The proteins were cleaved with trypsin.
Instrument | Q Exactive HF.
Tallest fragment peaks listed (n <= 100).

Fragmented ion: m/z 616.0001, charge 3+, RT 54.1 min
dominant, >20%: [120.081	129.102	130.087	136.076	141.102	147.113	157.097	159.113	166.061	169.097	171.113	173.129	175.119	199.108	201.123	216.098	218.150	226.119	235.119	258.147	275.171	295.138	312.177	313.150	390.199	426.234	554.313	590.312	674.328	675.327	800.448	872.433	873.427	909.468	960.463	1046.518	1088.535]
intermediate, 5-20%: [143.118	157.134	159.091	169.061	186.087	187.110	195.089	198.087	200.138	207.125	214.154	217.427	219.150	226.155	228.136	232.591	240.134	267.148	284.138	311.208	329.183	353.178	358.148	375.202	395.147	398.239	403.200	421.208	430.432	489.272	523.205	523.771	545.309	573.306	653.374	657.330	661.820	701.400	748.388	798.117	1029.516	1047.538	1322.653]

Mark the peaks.
- y1 +K, 147.113
- y2 +A, 218.150
- y3 +G, 275.171
- y4 +N(+0.98), 390.199
- y5 +V, 489.272
- y6 +T, 590.312
- y9 +GYV, 909.468
- y10 +H, 1046.518
- y10 2+, 523.771
- y11 2+ +V, 573.306
- b2 +KP, 226.155
- b6, 701.400
- y1-H2O, 129.102
- y1-NH3, 130.087
- y2-H2O, 200.138
- y2-NH3, 201.123
- y3-NH3, 258.147
- int PTN-H2O, 295.138
- int PTN, 313.150
- int TNL, 329.183
- int HGY, 358.148
- int NLF, 375.202
- int GYVT, 421.208
- int PTNL, 426.234
- Imm-F, 120.081
- Imm-Y, 136.076
- y2 iso1, 219.150

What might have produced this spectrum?
KPTNLFVHGYVTVN(+0.98)GAK (prob. 99%)